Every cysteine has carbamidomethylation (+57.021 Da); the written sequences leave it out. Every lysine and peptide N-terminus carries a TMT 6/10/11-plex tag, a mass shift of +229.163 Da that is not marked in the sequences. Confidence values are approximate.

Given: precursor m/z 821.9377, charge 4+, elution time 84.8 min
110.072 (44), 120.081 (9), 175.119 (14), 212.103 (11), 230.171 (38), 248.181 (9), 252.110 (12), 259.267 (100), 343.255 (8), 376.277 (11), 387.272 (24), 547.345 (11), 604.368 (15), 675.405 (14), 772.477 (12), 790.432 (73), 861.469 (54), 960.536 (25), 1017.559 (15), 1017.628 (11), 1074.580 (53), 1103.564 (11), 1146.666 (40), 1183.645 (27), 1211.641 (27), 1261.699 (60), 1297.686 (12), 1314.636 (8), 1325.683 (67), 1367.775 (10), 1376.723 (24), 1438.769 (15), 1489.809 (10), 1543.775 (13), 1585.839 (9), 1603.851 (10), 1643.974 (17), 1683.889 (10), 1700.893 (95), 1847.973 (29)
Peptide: IGFGAN[+0.9840]AVGGHNLFPNLNDETGKDLVR
Conf.: 99%
Molecular formula: C140[13C]8H232N38[15N]2O44
Monoisotopic mass: 3283.7355 Da
Precursor mass error: -4.2 ppm
Explained intensity: 65%
Bond coverage: 18 of 26
Protein match: Uncharacterized oxidoreductase YccK (yccK, P46905)
Protein positions: 17-43
Protein's organism: Bacillus subtilis
Order not shown by the fragments: G2-F3, P15-N18, T21-D24, L25-V26
Assigned peaks: b6 790.432 | b12 1325.683 | y9 1261.699 | b7 861.469 | b10 1074.580 | imm H 110.072 | y8 1146.666 | whole tag 230.171 | a11 1183.645 | b11 1211.641 | b8 960.536 | y3 387.272 | b13 1438.769 | b9 1017.559 | b4 604.368 | y1 175.119 | b5 675.405 | HN internal 252.110 | a12 1297.686 | PN internal 212.103 | b3 547.345 | y7 1017.628 | b14 1585.839 | imm F 120.081 | b1 343.255

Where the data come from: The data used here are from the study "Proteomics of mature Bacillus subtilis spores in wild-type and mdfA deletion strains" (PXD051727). Sample species: Bacillus subtilis PY79. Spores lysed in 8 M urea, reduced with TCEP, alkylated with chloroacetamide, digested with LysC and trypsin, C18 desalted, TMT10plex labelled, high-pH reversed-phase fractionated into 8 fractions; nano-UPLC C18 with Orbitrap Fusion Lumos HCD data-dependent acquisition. Conditions of this sample: strain: PY79; material: mature spores; extract: high pH reversed-phase peptide fraction; fraction: 5. Protease: trypsin.